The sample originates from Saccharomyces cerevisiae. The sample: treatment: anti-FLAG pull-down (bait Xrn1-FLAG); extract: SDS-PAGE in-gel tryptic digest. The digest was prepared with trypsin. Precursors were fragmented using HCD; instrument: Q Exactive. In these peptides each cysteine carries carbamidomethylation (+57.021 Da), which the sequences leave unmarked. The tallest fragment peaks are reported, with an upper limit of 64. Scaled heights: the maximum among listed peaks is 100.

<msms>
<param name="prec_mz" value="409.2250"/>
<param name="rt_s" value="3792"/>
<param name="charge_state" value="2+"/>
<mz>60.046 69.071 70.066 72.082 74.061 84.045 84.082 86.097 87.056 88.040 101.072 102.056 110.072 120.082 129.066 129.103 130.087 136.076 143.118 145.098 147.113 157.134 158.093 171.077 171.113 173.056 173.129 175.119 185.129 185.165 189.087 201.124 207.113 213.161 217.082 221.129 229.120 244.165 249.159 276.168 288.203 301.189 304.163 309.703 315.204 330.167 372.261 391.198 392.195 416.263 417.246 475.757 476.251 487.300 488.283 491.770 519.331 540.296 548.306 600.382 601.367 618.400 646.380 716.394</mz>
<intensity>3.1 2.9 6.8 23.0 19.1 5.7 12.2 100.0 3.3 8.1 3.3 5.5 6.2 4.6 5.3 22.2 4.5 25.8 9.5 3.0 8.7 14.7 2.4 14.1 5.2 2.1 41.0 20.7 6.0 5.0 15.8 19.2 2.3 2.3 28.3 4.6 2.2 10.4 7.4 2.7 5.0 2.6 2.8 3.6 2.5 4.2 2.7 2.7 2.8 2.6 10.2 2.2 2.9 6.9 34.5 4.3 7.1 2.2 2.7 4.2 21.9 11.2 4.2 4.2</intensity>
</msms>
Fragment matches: y_1 175.12 | y_2 304.16 | y_3 417.25 | y_4 488.28 | y_5 601.37 | y_5^2 301.19 | y_6 716.39 | b_2 217.08 | b_3 330.17 | y_1-17 158.09 | a_1 74.06 | a_2 189.09 | int IA-28 157.13 | int IA 185.13 | int DI-28 201.12 | int DI 229.12 | imm(L/I) 86.10 | imm(D) 88.04
Peptide call: TDIALQ(deam)R [99%]
Molecular formula: C34H60N10O13
Theoretical neutral mass: 816.4341 Da
Precursor mass error: +1.6 ppm
From protein: Deadenylation-dependent mRNA-decapping factor PAT1 (PAT1, P25644)
Residues: 346-352
Organism: Saccharomyces cerevisiae